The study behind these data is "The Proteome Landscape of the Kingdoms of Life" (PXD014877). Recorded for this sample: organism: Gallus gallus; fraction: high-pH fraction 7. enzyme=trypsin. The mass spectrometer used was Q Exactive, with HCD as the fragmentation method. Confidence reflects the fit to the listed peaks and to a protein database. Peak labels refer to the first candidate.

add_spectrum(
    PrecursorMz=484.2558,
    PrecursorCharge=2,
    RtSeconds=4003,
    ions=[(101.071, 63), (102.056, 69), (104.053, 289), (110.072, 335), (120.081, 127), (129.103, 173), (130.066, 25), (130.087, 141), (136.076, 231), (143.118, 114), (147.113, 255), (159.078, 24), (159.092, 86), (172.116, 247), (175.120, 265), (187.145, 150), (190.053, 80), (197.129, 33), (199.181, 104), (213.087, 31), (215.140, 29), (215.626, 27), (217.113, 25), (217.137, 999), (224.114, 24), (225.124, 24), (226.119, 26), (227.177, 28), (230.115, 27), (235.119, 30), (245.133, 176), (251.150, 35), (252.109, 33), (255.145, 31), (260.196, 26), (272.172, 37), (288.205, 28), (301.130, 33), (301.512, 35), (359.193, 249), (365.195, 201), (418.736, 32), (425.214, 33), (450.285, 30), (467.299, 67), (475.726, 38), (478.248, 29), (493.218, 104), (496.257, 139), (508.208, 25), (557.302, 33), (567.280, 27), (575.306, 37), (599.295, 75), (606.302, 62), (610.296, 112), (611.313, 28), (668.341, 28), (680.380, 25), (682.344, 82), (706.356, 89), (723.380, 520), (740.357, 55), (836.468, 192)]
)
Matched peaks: y1 = 147.113, y3 = 359.193, y4 = 496.257, y5 = 610.296, y6 = 723.380, y7 = 836.468, y7++ = 418.736, b2 = 245.133, y1-H2O = 129.103, y1-NH3 = 130.087, y6-NH3 = 706.356, a2 = 217.137, int(LL-CO) = 199.181, int(PD) = 213.087, int(NH-CO) = 224.114, int(LL) = 227.177, int(HP) = 235.119, int(NH) = 252.109, int(LNH) = 365.195, M immonium = 104.053, H immonium = 110.072
Best match: MLLNHPDK [possible, 50%]; MILNHPDK [possible, 50%]